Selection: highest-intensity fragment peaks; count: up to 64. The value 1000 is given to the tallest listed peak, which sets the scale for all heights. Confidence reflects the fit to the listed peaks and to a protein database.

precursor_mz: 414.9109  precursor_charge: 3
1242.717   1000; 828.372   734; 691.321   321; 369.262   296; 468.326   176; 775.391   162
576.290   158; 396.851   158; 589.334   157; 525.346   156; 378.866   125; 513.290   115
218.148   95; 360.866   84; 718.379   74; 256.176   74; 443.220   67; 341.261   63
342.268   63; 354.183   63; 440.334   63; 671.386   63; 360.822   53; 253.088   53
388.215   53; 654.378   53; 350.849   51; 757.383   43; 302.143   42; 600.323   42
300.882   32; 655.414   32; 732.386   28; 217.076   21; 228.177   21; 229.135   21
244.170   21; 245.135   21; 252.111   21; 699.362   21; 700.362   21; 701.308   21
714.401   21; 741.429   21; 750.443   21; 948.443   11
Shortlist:
1. RVLVGEGGKEAK (confidence 99%)
Calculated monoisotopic mass: 1241.7092 Da; Precursor mass error: +1.4 ppm; Matched intensity: 50%; Backbone bonds with an ion: 6 of 11; Order not fixed by the main ion series: R1-V2, G7-E10, A11-K12
Annotation: y2 (218.148) | b2 (256.176) | a3 (341.261) | b3 (369.262) | a4 (440.334) | b4 (468.326) | b10++ (513.290) | b5 (525.346) | y6 (589.334) | y7-H2O (700.362) | y7 (718.379) | y8-H2O (757.383) | y8 (775.391) | parent (1242.717)

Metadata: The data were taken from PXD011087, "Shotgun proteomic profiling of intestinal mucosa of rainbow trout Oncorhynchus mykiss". In terms of species, the sample is from Oncorhynchus mykiss. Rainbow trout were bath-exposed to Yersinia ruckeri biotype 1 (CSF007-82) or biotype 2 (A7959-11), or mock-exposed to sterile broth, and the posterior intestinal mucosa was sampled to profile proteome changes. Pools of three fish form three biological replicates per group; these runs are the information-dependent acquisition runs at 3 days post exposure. Conditions of this sample: material: posterior intestinal mucosa; treatment: Yersinia ruckeri biotype 2 (A7959-11) bath exposure; time: 3 days post exposure; extract: FASP tryptic digest. Protein cleavage by trypsin. Instrument for these spectra: TripleTOF 5600.